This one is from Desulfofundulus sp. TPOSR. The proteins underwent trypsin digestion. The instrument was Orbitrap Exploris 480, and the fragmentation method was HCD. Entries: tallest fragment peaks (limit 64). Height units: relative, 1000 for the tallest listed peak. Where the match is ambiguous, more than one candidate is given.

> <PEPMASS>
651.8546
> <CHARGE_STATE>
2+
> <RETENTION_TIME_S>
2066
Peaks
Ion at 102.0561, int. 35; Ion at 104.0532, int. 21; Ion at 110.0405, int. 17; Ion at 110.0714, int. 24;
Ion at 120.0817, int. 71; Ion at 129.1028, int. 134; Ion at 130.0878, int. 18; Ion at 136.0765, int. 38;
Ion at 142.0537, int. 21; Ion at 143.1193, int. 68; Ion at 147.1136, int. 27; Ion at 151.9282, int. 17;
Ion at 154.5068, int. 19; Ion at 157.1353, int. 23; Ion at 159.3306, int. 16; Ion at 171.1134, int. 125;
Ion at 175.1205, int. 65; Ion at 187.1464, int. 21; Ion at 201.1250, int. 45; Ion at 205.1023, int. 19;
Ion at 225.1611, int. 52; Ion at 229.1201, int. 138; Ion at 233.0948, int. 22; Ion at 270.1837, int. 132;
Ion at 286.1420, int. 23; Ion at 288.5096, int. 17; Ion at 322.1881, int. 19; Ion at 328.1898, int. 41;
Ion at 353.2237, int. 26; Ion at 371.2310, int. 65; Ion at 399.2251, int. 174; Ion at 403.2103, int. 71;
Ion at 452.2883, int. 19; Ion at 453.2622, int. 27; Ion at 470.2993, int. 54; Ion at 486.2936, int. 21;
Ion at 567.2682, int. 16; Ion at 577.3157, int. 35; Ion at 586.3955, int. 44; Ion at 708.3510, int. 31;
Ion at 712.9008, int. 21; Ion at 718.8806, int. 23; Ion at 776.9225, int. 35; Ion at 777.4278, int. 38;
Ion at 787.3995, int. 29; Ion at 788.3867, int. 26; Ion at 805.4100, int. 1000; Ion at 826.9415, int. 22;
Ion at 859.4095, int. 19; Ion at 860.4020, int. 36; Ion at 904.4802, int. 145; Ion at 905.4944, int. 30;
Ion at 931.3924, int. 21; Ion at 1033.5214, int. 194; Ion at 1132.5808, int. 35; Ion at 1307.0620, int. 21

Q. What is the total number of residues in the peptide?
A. It has 12 residues.

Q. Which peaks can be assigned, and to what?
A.
ion	m/z
y1 +R	175.1205
y5	577.3157
y6 +M	708.3510
y7 +P	805.4100
y7 2+	403.2103
y8 +V	904.4802
y9 +E	1033.5214
y10 +V	1132.5808
b2 +GL	171.1134
b3 +V	270.1837
b4 +E	399.2251
y7-H2O	787.3995
y7-NH3	788.3867
a2	143.1193
a4	371.2310
int. VE-CO	201.1250
int. TM-CO	205.1023
int. VE	229.1201
int. TM	233.0948
int. VEV	328.1898
Imm-E	102.0561
Imm-M	104.0532

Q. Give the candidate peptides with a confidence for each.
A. GLVEVPMGITMR
Match probability: 99%

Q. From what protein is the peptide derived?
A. NADH-quinone oxidoreductase subunit NuoF (nuoF, A0A6N7IMZ9, Desulfofundulus thermobenzoicus), residues 417 to 428; number of other genes with the same peptide: 1.

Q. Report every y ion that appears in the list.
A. y1, y5, y6, y7, y8, y9 and y10.

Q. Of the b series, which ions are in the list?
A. b2, b3 and b4.